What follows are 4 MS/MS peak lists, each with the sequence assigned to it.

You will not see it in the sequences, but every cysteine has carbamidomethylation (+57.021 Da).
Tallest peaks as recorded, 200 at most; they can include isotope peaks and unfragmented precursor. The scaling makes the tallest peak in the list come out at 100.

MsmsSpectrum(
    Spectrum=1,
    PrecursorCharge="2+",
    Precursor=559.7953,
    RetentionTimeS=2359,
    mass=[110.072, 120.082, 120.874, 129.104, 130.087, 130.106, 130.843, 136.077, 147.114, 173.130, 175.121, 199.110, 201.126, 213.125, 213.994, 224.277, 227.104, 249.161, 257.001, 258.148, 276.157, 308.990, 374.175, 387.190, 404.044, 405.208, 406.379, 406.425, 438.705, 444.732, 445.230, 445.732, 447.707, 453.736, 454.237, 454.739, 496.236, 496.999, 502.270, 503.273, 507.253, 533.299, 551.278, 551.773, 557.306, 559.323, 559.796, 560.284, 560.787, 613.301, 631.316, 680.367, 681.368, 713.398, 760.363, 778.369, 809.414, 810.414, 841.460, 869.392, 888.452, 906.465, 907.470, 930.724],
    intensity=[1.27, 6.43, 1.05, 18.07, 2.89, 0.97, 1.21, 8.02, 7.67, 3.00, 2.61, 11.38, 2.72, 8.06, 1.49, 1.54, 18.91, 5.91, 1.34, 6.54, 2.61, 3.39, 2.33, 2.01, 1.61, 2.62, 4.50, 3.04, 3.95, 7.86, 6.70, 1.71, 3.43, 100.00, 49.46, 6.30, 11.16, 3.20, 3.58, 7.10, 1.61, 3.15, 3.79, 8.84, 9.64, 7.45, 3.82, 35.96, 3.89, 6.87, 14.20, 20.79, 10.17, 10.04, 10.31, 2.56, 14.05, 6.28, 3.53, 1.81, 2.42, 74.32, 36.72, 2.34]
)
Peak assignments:
147.114 y1
276.157 y2
533.299 y4
680.367 y5
809.414 y6
405.208 y6++
906.465 y7
453.736 y7++
503.273 y8++
213.125 b2
129.104 y1-H2O
130.087 y1-NH3
258.148 y2-H2O
387.190 y3-H2O
888.452 y7-H2O
444.732 y7-H2O++
551.278 precursor-NH3++
559.796 precursor++
199.110 int PE-CO
227.104 int PE
374.175 int PEF
502.270 int PEFK
631.316 int PEFKE
760.363 int PEFKEE
120.082 Imm-F
130.106 y1-H2O iso1
445.230 y7-H2O++ iso1
445.732 y7-H2O++ iso2
454.237 y7++ iso1
454.739 y7++ iso2
681.368 y5 iso1
810.414 y6 iso1
907.470 y7 iso1
Best match: [+42.0106]-AVPEFKEEK
How sure: 99%
Calculated mass: 1117.5655 Da | Intensity explained: 75% | Bond coverage: 7 of 8 | Organism: Homo sapiens

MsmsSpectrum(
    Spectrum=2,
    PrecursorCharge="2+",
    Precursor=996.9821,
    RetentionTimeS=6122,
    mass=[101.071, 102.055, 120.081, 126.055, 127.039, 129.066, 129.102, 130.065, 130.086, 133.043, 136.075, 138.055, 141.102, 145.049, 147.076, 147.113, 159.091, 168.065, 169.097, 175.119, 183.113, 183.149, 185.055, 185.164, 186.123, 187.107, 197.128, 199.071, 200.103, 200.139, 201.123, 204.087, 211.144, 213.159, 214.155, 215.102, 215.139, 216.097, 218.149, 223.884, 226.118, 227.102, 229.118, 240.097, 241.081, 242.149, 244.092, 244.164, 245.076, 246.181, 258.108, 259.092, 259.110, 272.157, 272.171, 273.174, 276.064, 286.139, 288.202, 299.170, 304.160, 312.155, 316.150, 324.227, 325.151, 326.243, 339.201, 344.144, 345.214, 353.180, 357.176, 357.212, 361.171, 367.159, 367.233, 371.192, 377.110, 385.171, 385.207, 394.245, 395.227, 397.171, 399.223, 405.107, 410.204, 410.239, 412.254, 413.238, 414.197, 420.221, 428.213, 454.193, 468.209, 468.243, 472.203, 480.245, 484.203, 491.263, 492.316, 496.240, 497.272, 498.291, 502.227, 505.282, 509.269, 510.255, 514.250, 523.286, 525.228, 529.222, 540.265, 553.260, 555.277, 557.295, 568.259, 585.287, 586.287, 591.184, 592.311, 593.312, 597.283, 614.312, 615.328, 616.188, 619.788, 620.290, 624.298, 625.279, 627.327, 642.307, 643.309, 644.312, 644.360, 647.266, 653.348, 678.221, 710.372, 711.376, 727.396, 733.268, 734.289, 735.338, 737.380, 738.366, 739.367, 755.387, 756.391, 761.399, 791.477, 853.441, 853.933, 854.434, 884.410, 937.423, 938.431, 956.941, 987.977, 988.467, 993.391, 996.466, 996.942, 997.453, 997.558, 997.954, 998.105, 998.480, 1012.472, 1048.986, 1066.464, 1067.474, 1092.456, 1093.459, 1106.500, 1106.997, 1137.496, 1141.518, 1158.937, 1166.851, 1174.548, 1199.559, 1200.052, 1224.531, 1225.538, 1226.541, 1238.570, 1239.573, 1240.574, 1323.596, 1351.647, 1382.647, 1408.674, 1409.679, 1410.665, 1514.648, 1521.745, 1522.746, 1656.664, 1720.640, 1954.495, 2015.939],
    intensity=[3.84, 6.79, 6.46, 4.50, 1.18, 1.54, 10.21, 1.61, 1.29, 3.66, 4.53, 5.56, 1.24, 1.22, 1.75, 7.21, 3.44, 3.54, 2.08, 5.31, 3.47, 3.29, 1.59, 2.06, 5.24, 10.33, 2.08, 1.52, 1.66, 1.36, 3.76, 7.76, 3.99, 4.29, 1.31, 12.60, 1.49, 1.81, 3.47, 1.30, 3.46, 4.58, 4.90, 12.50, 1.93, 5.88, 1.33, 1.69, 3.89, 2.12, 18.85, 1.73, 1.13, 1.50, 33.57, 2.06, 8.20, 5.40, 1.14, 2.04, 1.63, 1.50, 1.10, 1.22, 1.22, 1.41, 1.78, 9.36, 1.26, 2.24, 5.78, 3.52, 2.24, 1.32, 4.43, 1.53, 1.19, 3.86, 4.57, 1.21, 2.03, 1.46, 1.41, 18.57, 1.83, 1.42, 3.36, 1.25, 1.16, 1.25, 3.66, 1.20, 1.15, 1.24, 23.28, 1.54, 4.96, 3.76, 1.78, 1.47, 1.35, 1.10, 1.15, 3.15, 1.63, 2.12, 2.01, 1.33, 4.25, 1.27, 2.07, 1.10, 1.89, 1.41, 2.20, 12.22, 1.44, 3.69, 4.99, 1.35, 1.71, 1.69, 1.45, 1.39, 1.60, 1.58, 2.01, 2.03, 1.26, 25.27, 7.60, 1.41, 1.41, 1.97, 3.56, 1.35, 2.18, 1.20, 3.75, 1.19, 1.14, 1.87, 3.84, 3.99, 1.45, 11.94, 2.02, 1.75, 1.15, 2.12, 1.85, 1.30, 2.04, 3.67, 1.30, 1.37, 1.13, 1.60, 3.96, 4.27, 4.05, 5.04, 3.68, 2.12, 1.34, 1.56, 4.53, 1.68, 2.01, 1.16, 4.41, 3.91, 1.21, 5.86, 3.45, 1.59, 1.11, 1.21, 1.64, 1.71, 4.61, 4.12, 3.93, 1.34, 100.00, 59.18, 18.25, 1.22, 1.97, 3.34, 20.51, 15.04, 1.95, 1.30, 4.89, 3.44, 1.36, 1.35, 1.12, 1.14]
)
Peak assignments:
147.113 y1
246.181 y2
505.282 y4
592.311 y5
884.410 y7
1012.472 y8
1141.518 y9
619.788 y10++
1351.647 y11
1408.674 y12
1521.745 y13
215.102 b2
344.144 b3
472.203 b4
585.287 b5
642.307 b6
755.387 b7
129.102 y1-H2O
130.086 y1-NH3
454.193 b4-H2O
568.259 b5-NH3
624.298 b6-H2O
625.279 b6-NH3
737.380 b7-H2O
738.366 b7-NH3
187.107 a2
316.150 a3
557.295 a5
614.312 a6
727.396 a7
987.977 precursor-H2O++
988.467 precursor-NH3++
183.149 int IP-CO
201.123 int VE-CO
211.144 int IP
214.155 int QL-CO
227.102 int PE
229.118 int VE
240.097 int EQ-H2O
242.149 int QL
258.108 int EQ
299.170 int QLG
353.180 int EQL-H2O
357.176 int VEQ
371.192 int EQL
412.254 int QLGI
428.213 int EQLG
468.243 int IPEQ
484.203 int PEQE
647.266 int PEQEY
101.071 Imm-Q
102.055 Imm-E
133.043 Imm-C(cam)
136.075 Imm-Y
259.110 int EQ iso1
586.287 b5 iso1
593.312 y5 iso1
620.290 y10++ iso1
643.309 b6 iso1
644.312 b6 iso2
739.367 b7-NH3 iso1
756.391 b7 iso1
1409.679 y12 iso1
1522.746 y13 iso1
Best match: DVEQLGIPEQEYSCVVK
How sure: 99%
Calculated mass: 1991.9510 Da | Intensity explained: 39% | Bond coverage: 13 of 16 | Organism: Homo sapiens

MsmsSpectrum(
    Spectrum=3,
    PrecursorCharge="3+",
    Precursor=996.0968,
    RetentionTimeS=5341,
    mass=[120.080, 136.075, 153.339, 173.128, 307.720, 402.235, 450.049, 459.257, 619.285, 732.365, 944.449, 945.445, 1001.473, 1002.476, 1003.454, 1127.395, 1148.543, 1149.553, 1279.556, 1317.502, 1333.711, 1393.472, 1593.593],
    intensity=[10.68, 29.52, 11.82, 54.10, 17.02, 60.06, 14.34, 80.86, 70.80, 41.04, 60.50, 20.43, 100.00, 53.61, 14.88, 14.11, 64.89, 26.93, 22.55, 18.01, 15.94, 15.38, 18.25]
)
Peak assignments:
402.235 y4
459.257 y5
619.285 y6
732.365 y7
944.449 y9
1001.473 y10
1148.543 y11
1593.593 b14
173.128 a2
120.080 Imm-F
136.075 Imm-Y
945.445 y9 iso1
1002.476 y10 iso1
1149.553 y11 iso1
Best match: SLDQTDMHGDSEYNIMFGPDICGPGTK with an M+1 precursor
How sure: 90%
Calculated mass: 2984.2627 Da | Intensity explained: 83% | Bond coverage: 8 of 26 | Organism: Homo sapiens

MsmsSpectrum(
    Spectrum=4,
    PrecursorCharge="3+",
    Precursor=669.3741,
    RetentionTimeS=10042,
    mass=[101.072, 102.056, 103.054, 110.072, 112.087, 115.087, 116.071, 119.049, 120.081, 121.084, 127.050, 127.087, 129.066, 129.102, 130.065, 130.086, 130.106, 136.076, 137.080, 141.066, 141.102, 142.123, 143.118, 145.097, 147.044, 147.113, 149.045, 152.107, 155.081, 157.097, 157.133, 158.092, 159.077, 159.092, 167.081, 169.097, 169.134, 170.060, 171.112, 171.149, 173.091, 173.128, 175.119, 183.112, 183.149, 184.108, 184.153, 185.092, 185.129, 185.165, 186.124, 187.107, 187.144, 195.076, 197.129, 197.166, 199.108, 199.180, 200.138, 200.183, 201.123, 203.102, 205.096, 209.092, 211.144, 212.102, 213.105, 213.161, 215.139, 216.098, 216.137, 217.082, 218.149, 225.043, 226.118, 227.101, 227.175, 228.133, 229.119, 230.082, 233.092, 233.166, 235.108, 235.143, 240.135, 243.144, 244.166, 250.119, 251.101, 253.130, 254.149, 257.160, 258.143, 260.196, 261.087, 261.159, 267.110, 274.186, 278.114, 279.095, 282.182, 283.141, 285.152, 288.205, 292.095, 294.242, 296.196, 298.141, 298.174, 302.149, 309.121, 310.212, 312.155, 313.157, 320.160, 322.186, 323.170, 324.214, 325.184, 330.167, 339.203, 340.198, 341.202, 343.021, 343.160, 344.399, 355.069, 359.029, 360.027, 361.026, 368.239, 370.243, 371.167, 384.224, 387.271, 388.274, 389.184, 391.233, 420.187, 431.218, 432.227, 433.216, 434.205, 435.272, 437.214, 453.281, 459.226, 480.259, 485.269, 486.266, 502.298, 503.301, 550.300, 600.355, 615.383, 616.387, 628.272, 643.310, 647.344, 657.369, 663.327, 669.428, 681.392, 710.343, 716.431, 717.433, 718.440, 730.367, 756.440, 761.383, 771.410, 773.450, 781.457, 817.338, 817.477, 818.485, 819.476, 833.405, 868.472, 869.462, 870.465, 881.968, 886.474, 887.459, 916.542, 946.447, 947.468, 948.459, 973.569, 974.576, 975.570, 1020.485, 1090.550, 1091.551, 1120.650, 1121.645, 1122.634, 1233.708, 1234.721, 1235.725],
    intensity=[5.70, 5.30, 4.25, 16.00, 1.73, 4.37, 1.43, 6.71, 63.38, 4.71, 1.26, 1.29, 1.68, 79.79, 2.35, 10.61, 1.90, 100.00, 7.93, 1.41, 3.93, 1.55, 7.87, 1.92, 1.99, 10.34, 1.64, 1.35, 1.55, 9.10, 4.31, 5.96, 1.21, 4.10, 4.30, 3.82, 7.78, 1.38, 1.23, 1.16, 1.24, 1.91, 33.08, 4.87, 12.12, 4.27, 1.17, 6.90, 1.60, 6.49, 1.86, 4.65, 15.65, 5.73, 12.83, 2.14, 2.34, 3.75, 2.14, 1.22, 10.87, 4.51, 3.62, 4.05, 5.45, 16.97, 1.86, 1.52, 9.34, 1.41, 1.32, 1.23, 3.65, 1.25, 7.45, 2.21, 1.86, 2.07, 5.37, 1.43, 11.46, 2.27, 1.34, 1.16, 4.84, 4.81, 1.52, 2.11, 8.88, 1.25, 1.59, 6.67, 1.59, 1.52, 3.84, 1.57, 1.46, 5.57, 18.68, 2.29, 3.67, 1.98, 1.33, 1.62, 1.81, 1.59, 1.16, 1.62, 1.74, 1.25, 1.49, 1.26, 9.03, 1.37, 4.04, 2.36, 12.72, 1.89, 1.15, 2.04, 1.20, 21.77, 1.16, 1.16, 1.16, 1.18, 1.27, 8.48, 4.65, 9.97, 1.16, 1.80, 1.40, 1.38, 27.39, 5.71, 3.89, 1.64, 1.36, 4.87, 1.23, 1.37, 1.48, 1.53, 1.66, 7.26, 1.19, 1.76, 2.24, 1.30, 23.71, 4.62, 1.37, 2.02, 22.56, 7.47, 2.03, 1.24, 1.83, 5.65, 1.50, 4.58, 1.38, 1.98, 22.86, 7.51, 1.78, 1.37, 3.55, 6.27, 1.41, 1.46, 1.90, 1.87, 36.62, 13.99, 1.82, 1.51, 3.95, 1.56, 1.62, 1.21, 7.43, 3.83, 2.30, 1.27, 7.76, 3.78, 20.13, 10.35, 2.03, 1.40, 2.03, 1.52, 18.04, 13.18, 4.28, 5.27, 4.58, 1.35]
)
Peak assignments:
175.119 y1
274.186 y2
387.271 y3
502.298 y4
615.383 y5
716.431 y6
817.477 y7
916.542 y8
973.569 y9
1120.650 y10
1233.708 y11
157.097 b2
320.160 b3
434.205 b4
886.474 b8
1090.550 b10
158.092 y1-NH3
257.160 y2-NH3
370.243 y3-NH3
485.269 y4-NH3
243.144 y4-NH3++
302.149 b3-H2O
628.272 b6-NH3
868.472 b8-H2O
869.462 b8-NH3
129.102 a2
173.128 int VT-CO
183.112 int VT-H2O
184.108 int NP-CO
185.092 int TT-H2O
185.165 int IV-CO
187.144 int TL-CO
197.129 int TL-H2O
201.123 int VT
203.102 int TT
205.096 int FG
212.102 int NP
213.161 int IV
215.139 int TL
229.119 int LD
233.166 int IF-CO
240.135 int GVT-H2O
250.119 int YN-CO
258.143 int GVT
261.159 int IF
278.114 int YN
312.155 int TLD-H2O
330.167 int TLD
340.198 int PNK
453.281 int PNKI
503.301 int NKIF
657.369 int PNKIFG
112.087 Imm-R-NH3
120.081 Imm-F
136.076 Imm-Y
121.084 Imm-F iso1
130.106 a2 iso1
137.080 Imm-Y iso1
213.105 int NP iso1
313.157 int TLD-H2O iso1
341.202 int PNK iso1
388.274 y3 iso1
616.387 y5 iso1
717.433 y6 iso1
718.440 y6 iso2
818.485 y7 iso1
870.465 b8-NH3 iso1
974.576 y9 iso1
975.570 y9 iso2
1091.551 b10 iso1
1121.645 y10 iso1
1234.721 y11 iso1
1235.725 y11 iso2
Best match: GVYNPNKIFGVTTLDIVR
How sure: 99%
Calculated mass: 2005.0997 Da | Intensity explained: 67% | Bond coverage: 14 of 17 | Organism: Homo sapiens

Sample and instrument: The origin of the sample is Homo sapiens. These are HCD spectra.